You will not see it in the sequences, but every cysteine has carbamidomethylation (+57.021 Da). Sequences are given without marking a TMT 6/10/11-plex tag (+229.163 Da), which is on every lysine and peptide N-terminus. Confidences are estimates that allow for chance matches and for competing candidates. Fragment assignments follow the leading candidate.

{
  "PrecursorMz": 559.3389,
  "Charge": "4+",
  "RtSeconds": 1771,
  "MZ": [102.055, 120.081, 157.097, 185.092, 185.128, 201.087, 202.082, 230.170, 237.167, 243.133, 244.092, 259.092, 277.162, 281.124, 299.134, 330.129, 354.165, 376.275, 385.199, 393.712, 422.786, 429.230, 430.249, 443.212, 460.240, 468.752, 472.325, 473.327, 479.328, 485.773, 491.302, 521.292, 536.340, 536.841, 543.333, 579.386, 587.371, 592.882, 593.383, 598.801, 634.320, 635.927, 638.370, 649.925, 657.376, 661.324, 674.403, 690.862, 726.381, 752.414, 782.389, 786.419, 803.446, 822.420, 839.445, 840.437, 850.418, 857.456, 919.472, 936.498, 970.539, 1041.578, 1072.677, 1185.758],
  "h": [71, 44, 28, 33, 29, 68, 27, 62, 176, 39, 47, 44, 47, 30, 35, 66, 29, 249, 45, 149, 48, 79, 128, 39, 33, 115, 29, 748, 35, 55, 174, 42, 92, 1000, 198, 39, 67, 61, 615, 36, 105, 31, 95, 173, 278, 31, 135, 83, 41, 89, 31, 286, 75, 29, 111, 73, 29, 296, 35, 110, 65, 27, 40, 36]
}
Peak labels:
376.275 → y(1) +K
491.302 → y(2) +D
638.370 → y(3) +F
752.414 → y(4) +N
839.445 → y(5) +S
936.498 → y(6) +P
468.752 → y(6)^2
422.786 → b(4)^2
479.328 → b(5)^2 +L
1072.677 → b(6) +D
536.841 → b(6)^2
1185.758 → b(7) +L
593.383 → b(7)^2
649.925 → b(8)^2 +I
822.420 → y(5)-NH3
919.472 → y(6)-NH3
460.240 → y(6)-NH3^2
157.097 → internal PS-CO
185.092 → internal PS
202.082 → internal SN
281.124 → internal PSN-H2O
299.134 → internal PSN
120.081 → imm(F)
230.170 → whole tag
Suggested sequence: KSAVLDLIPSNFDK [0.99]
Mods: only the fixed ones; Elemental formula: C94[13C]12H175N20[15N]3O28; Mass error: -1.1 ppm; Bonds covered: 10 of 13; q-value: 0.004; Protein match: protein disulfide-isomerase (CTHT_0065740, G0SGB6); Peptide ends: one end was not made by the enzyme; Residues whose order the peaks leave open: K1-V4

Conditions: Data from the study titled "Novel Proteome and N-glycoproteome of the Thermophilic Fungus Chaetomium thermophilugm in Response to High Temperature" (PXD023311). The sample was sourced from Thermochaetoides thermophila. Recorded for this sample: strain: CGMCC 3.17990; material: mycelium; medium: CCM medium; time: 3 days growth; temperature: 30, 50 and 55 °C mixed in one TMT set; fraction: 2. The peptides come from proteins digested with trypsin. These are HCD spectra acquired on Q Exactive Plus.